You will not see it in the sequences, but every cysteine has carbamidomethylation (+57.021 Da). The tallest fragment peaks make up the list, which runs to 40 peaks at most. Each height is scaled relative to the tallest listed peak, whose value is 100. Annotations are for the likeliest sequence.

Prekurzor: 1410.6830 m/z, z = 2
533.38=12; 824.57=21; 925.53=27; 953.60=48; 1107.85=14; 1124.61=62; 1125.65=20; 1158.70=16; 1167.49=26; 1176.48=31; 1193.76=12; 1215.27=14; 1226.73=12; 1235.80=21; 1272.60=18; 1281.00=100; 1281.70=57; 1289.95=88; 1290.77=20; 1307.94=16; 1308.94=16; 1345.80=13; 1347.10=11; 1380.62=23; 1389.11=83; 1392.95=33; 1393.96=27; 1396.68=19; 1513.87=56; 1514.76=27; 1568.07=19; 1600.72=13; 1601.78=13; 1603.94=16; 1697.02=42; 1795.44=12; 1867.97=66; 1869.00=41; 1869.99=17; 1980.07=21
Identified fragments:
533.38 y4
824.57 b7
925.53 a8 or y16-H2O^2
953.60 b8
1107.85 b10
1124.61 y9
1125.65 y9 M+1
1176.48 y20^2
1289.95 y22^2
1307.94 b12
1308.94 b12 M+1
1513.87 y12
1514.76 y12 M+1
1568.07 b14
1600.72 y13
1601.78 y13 M+1
1697.02 b15
1867.97 y16
1869.00 y16 M+1
1980.07 y17-NH3
Top candidate: LEQVPTREPGISPYEMMLSETQER 0.90
Elemental formula: C120H194N32O42S2
Calculated monoisotopic mass: 2819.3470 Da
Error: +1.6 ppm
Bonds covered: 10 of 23
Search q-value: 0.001
Protein's organism: Staphylococcus aureus
Neutral mass: 2819.351 Da

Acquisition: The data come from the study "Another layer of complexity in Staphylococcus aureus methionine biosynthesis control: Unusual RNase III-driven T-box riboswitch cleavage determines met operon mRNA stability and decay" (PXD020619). Taxon: Staphylococcus aureus subsp. aureus str. Newman. Digested with trypsin. How were the ions fragmented? By CID. MS2 resolution: low (0.5 m/z tolerance).